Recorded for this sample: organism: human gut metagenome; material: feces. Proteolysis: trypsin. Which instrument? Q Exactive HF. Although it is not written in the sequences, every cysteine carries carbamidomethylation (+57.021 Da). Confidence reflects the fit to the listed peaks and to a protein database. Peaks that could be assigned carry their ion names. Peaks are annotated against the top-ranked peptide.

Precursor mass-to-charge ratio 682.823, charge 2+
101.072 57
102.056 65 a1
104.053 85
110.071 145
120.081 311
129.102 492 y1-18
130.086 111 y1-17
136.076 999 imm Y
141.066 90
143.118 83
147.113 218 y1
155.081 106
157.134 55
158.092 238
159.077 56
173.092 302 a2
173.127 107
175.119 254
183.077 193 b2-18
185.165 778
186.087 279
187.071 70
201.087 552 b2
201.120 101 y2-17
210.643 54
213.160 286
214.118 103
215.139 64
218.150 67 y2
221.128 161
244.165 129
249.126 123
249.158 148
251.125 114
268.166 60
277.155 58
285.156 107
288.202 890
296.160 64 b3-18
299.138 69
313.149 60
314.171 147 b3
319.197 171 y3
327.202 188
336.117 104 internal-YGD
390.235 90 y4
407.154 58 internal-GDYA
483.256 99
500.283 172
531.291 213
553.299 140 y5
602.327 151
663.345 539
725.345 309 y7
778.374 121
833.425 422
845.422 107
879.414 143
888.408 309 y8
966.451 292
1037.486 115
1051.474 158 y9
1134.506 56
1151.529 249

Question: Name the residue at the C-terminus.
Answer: The residue is lysine (K).

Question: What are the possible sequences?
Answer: EALYYGDYATAK, high, 99%
Looks chimeric with: LVNASTDYPDLR/2 at m/z 682.35, with 175.119 = y1 | 213.160 = b2 | 288.202 = y2 | 327.202 = b3 | 500.283 = y4 | 663.345 = y5 | 778.374 = y6 | 879.414 = y7 | 966.451 = y8 | 1037.486 = y9 | 1151.529 = y10